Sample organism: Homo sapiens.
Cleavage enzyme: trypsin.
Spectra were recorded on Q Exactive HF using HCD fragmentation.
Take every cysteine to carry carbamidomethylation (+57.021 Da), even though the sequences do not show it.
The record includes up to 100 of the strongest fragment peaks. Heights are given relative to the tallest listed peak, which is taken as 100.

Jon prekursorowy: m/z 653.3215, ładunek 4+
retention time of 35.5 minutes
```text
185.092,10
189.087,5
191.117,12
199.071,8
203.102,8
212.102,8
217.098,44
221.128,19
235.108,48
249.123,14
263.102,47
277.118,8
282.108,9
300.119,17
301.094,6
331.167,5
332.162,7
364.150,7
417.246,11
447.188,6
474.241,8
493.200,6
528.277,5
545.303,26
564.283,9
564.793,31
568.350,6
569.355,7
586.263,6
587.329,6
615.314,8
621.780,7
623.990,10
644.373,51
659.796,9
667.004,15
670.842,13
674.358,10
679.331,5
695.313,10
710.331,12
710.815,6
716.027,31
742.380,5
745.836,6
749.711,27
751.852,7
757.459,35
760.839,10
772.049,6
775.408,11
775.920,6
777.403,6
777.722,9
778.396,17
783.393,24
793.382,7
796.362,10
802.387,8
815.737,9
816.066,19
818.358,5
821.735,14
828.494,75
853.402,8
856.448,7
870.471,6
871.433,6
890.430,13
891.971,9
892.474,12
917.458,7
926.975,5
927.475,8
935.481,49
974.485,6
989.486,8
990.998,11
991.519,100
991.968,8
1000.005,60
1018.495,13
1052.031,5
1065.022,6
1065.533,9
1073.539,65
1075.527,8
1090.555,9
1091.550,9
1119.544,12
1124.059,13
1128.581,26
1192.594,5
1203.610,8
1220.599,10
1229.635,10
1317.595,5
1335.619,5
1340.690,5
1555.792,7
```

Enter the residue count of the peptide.
22 residues in total.

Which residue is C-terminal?
Arginine (R)

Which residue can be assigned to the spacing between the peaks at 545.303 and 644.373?
Delta = 99.070; match: valine (V) (residue mass 99.068).

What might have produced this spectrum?
1. FDTTFESARPTQTHM[+31.9898]ALVQLER (90%)

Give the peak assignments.
417.246 → y3 +LER
545.303 → y4 +Q
644.373 → y5 +V
757.459 → y6 +L
828.494 → y7 +A
991.519 → y8 +M[+31.9898]
1128.581 → y9 +H
564.793 → y9^2
1229.635 → y10 +T
615.314 → y10^2
1555.792 → y13 +PTQ
778.396 → y13^2
856.448 → y14^2 +R
891.971 → y15^2 +A
935.481 → y16^2 +S
623.990 → y16^3
1000.005 → y17^2 +E
667.004 → y17^3
1073.539 → y18^2 +F
716.027 → y18^3
1124.059 → y19^2 +T
749.711 → y19^3
783.393 → y20^3 +T
821.735 → y21^3 +D
263.102 → b2 +FD
364.150 → b3 +T
528.277 → y4-17
670.842 → y11-17^2
926.975 → y16-17^2
990.998 → y17-18^2
1065.022 → y18-17^2
447.188 → b4-18
235.108 → a2
185.092 → int TT-18
203.102 → int TT
221.128 → int TF-28
249.123 → int TF
277.118 → int FE
301.094 → int HM[+31.9898]
892.474 → y15^2 iso1
927.475 → y16-17^2 iso1
1065.533 → y18-17^2 iso1

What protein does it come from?
NAD-dependent protein deacylase sirtuin-6 (SIRT6, Q8N6T7), residues 82 to 103.

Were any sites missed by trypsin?
Zero.

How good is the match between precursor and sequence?
The error is +1.0 ppm, given a calculated m/z of 653.3209.